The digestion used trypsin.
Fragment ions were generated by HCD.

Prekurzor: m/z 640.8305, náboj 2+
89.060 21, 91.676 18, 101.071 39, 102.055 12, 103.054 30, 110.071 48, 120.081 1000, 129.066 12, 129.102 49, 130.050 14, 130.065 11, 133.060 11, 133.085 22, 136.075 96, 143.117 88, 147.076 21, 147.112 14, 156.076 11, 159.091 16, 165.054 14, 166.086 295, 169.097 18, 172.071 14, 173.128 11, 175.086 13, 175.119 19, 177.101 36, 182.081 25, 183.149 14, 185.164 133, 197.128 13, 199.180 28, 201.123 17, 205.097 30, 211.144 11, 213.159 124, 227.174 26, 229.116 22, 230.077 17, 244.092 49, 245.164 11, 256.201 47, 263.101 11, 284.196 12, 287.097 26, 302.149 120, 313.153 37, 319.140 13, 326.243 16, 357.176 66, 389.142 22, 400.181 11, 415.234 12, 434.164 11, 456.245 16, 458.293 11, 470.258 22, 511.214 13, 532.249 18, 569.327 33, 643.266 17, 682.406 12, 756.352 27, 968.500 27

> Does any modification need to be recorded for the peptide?
No, there is none to report.

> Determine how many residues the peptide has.
A total of 11 residues.

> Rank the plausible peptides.
  LVIDQIDNGFF | 0.99

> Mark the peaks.
166.086 -> y1, 313.153 -> y2, 213.159 -> b2, 326.243 -> b3, 569.327 -> b5, 682.406 -> b6, 968.500 -> b9, 185.164 -> a2, 172.071 -> internal NG, 177.101 -> internal GF-28, 201.123 -> internal ID-28, 205.097 -> internal GF, 229.116 -> internal ID, 230.077 -> internal DN, 244.092 -> internal DQ, 287.097 -> internal DNG, 319.140 -> internal NGF, 357.176 -> internal IDQ, 400.181 -> internal IDNG, 434.164 -> internal DNGF, 456.245 -> internal VIDQ, 470.258 -> internal IDQI, 101.071 -> imm Q, 120.081 -> imm F

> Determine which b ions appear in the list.
b2, b3, b5, b6 and b9.

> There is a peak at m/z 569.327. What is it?
m/z 569.327 is identified as b5, representing the first 5 residues (LVIDQ), charge 1+.

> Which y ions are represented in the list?
y1 and y2.

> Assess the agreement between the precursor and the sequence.
The error is +1.2 ppm relative to the theoretical m/z of 640.8297.